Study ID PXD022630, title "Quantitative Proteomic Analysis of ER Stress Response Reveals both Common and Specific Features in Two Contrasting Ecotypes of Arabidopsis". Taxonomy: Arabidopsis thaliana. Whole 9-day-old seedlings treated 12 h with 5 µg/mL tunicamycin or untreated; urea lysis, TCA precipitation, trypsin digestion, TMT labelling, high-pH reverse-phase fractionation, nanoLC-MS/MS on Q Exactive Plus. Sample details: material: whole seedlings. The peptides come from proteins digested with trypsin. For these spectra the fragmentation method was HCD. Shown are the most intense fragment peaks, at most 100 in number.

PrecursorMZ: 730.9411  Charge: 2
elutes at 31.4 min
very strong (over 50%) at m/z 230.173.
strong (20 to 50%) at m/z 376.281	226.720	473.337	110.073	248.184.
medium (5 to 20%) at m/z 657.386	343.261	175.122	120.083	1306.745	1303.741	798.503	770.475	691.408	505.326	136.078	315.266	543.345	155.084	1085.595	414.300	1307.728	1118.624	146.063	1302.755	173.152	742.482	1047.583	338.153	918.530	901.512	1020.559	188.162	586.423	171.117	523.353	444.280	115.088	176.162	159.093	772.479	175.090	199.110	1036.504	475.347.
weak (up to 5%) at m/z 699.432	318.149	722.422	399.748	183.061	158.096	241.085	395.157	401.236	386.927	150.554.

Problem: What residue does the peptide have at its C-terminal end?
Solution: Lysine (K).

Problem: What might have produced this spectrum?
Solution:
- [TMT6plex]-LAENLWEK[TMT6plex] (confidence 0.99)

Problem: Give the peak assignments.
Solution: 159.09 [imm W]; 230.17 [intact tag]; 315.27 [a1]; 343.26 [b1]; 376.28 [y1]; 414.30 [b2]; 505.33 [y2]; 543.35 [b3]; 657.39 [b4]; 691.41 [y3]; 722.42 [precursor-NH3++]; 742.48 [a5]; 770.48 [b5]; 901.51 [y5-NH3]; 918.53 [y5]; 1047.58 [y6]; 1085.60 [b7]; 1118.62 [y7]

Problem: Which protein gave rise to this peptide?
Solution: SKA complex subunit 1 homolog (At3g60660, Q9LZZ7), residues 200 to 207 (not unique: other genes encoding it, 1).

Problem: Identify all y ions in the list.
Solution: y1, y2, y3, y5, y6 and y7.

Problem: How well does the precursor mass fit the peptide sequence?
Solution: +16.1 ppm, based on a calculated m/z of 730.9293.